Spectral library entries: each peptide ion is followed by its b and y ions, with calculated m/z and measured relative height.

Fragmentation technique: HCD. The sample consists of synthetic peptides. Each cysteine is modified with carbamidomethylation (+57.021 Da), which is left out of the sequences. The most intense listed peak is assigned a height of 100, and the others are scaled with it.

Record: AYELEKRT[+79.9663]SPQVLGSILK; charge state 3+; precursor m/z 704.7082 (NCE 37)
147.113	99	y1
235.108	100	b2
260.197	56	y2
364.150	51	b3
373.281	9	y3
460.313	11	y4
477.234	11	b4
477.803	8	y9++
517.334	35	y5
630.419	34	y6
692.319	9	b11++
729.487	23	y7
741.853	16	b12++
818.445	8	y14++
826.906	9	b14++
874.987	12	y15++
954.598	25	y9
1041.630	11	y10

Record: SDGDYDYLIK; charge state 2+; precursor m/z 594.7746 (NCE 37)
147.113	57	y1
203.066	100	b2
260.088	21	b3
260.197	56	y2
373.281	31	y3
375.115	10	b4
536.344	43	y4
651.371	31	y5
814.435	32	y6
929.461	13	y7
986.483	28	y8
1101.510	4	y9

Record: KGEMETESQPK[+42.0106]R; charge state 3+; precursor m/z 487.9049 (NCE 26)
175.119	5	y1
221.642	17	y3++
315.166	2	b3
329.188	2	y5++
338.652	1	b6++
345.224	2	y2
403.173	2	b7++
442.277	100	y3
446.207	8	b4
446.689	5	b8++
570.336	8	y4
575.249	12	b5
657.368	18	y5
676.297	13	b6
786.410	2	y6
805.340	22	b7
892.372	7	b8
1020.430	3	b9

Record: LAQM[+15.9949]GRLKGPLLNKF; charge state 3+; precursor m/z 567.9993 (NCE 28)
166.086	82	y1
185.128	48	b2
294.181	20	y2
313.187	16	b3
337.176	5	b6++
366.226	15	y6++
393.718	3	b7++
394.737	14	y7++
408.224	11	y3
457.766	35	b8++
458.784	7	y8++
460.222	6	b4
486.276	20	b9++
521.308	10	y4
534.803	3	b10++
591.345	13	b11++
621.888	23	y11++
634.392	9	y5
647.887	26	b12++
695.405	35	y12++
704.908	41	b13++
731.445	11	y6
759.435	100	y13++
786.429	15	b7
788.466	30	y7
794.953	78	y14++
914.524	10	b8
916.561	3	y8
971.545	7	b9

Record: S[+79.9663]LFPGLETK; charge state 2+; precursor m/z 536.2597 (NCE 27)
147.113	2	y1
248.160	4	y2
281.090	8	b2
322.684	9	y6++
377.203	1	y3
396.219	9	y7++
428.158	16	b3
547.309	4	y5
644.361	100	y6
791.430	15	y7

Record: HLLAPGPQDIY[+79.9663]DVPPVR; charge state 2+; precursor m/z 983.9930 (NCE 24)
175.119	6	y1
251.150	29	b2
364.234	24	b3
435.271	100	b4
468.293	44	y4
567.361	23	y5
766.861	28	y13++
802.379	15	y14++
858.921	12	y15++
915.464	6	y16++
1038.502	6	y8
1378.640	6	y11
1400.625	19	b12
1435.662	10	y12
1499.693	24	b13
1532.714	64	y13
1603.752	15	y14
1716.836	6	y15

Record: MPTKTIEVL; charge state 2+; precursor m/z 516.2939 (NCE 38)
132.102	100	y1
229.101	13	b2
231.170	44	y2
330.148	20	b3
401.212	3	b7++
450.774	5	y8++
458.243	21	b4
559.291	21	b5
672.375	24	b6
702.440	7	y6
801.417	53	b7
803.487	11	y7